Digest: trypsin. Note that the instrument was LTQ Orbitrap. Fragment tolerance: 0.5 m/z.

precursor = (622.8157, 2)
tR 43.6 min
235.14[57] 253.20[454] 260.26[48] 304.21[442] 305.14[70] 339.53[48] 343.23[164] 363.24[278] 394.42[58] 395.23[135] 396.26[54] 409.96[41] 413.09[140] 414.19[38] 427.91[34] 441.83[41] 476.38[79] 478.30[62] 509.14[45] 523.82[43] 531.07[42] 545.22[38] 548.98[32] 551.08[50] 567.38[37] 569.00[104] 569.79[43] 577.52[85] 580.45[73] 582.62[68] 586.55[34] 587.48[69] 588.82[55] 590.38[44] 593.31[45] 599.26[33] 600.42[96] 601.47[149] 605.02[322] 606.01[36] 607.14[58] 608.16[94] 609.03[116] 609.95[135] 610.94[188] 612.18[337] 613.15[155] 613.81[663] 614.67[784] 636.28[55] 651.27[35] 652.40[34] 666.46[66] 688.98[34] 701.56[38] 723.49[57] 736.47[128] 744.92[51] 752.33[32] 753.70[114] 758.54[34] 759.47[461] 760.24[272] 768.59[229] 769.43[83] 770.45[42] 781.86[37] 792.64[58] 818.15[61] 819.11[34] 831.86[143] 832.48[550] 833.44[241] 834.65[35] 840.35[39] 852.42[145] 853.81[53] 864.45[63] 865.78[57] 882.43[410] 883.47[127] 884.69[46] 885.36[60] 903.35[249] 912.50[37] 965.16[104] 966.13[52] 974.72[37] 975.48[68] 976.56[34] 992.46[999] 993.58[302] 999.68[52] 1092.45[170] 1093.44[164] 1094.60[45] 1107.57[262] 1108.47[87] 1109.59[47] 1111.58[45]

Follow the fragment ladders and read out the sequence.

Precursor m/z = 622.8157, charge = 2+, neutral mass = 1243.617 Da.

y ladder, read from the C-terminal end, beginning with water plus a proton (19.018):
y ion 363.24: +344.22 = unidentified residues
y ion 476.38: +113.14 = L/I
y ion 636.28: +159.90 = C(+57.02)
y ion 832.48: +196.20 = maybe P + V; order not shown
y ion 992.46: +159.98 = C(+57.02)
y ion 1107.57: +115.11 = D
From the last y ion to the whole peptide (MH+): 137.05 = H

b series read N-terminus first; origin at a proton (1.007):
b2 253.20: +252.19 = maybe D + H; order not shown
b3 413.09: +159.89 = C(+57.02)
b ion 882.43: +469.34 = unidentified residues
b ion 1092.45: +210.02 = maybe L/I + P; order not shown
Final b -> MH+ less water: 134.16 = unidentified residues

Combined: HDC[Carbamidomethyl]{196.20}C[Carbamidomethyl]L{210.02}{134.16}. These steps give only the mass of each gap. I and L are not distinguished.

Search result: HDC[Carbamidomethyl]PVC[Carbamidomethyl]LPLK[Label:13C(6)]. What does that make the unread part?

196.20 = PV (calculated 196.121)
210.02 = PL (calculated 210.137)
134.16 = K[Label:13C(6)] (calculated 134.115)
The whole peptide comes to 1243.615 Da, against 1243.617 measured.

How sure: almost certain, 99%
Peak labels: 363.24 (y3) | 476.38 (y4) | 636.28 (y5) | 832.48 (y7) | 992.46 (y8) | 1107.57 (y9) | 253.20 (b2) | 413.09 (b3) | 882.43 (b7) | 1092.45 (b9) | 975.48 (y8-NH3) | 235.14 (b2-H2O) | 395.23 (b3-H2O) | 613.81 (parent-H2O^2) | 614.67 (parent-NH3^2) | 414.19 (b3 iso1) | 833.44 (y7 iso1) | 883.47 (b7 iso1) | 976.56 (y8-NH3 iso1) | 993.58 (y8 iso1) | 1108.47 (y9 iso1)